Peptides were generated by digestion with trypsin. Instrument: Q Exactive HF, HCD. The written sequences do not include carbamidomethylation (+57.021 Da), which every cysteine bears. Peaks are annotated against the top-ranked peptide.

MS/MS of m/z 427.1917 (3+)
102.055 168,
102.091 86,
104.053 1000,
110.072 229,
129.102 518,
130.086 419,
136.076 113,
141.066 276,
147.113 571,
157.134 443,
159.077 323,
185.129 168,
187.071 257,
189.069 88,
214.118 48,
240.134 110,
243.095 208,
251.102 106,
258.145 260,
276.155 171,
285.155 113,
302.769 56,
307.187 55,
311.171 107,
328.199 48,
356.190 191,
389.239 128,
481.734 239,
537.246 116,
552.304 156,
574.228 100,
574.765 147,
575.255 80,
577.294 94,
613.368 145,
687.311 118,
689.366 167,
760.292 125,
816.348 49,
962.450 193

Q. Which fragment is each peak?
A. y1 +K = 147.113, y2 +E = 276.155, y3 +I = 389.239, y4 +Y = 552.304, y5 +H = 689.366, y8 +GSE = 962.450, y8²⁺ = 481.734, y10²⁺ +GE = 574.765, b2 +MG = 189.069, y1-H2O = 129.102, y1-NH3 = 130.086, y2-H2O = 258.145, y9-H2O²⁺ = 537.246, int(GE-CO) = 159.077, int(GE) = 187.071, immonium E = 102.055, immonium M = 104.053, immonium H = 110.072, immonium Y = 136.076

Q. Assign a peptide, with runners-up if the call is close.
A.
1. MGEGSEHYIEK [secure]

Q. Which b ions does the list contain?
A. b2.

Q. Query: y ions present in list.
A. y1, y2, y3, y4, y5, y8 and y10.

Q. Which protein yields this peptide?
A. Neuroglian (Nrg, P20241), residues 1001 to 1011 (not unique: other genes encoding it, 1).